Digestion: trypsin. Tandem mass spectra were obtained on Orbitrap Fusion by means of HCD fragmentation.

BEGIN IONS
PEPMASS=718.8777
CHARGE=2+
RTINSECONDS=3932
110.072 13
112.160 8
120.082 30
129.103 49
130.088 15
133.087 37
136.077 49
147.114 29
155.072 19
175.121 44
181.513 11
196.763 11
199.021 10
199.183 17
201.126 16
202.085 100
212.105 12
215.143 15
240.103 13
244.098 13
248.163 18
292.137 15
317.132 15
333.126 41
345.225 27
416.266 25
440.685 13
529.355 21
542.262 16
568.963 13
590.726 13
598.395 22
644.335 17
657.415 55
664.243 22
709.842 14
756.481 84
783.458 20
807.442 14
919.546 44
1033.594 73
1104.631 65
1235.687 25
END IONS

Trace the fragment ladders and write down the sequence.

Precursor neutral mass is 1435.741 Da (m/z 718.8777, charge state 2+).

The y ions, taken from the C-terminus, build up from water plus a proton (19.018):
y1 175.121: +156.103 = R
y3 345.225: +170.104 = a gap that may be A + V, or G + L/I (this step gives no order)
y4 416.266: +71.041 = A
y5 529.355: +113.089 = L/I
y6 657.415: +128.060 = Q
y7 756.481: +99.066 = V
y8 919.546: +163.065 = Y
y9 1033.594: +114.048 = N
y10 1104.631: +71.037 = A
From the last y ion to the intact peptide (MH+): 332.12 = a stretch that the mass alone does not identify

b-ion ladder, read starting at the N-terminus, from a single proton (1.007):
b2 202.085: +201.078 = a gap that may be N + S (this step gives no order)
b3 333.126: +131.041 = M

The steps fix <gap 201.078>MANYVQLA<gap 170.104>R, where a mass stands for residues that they leave open. L is written for L/I.

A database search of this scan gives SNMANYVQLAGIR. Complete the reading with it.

201.078 = SN (calculated 201.075)
170.104 = GI (calculated 170.106)
The whole peptide comes to 1435.724 Da, against 1435.741 measured.

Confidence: 99%
Interpreted peaks: 202.085 b2+; 756.481 y7+; 1033.594 y9+; 1104.631 y10+; 657.415 y6+; 136.077 immonium Y; 919.546 y8+; 175.121 y1+; 333.126 b3+; 345.225 y3+; 416.266 y4+; 664.243 b6-NH3+; 529.355 y5+; 317.132 int. NMA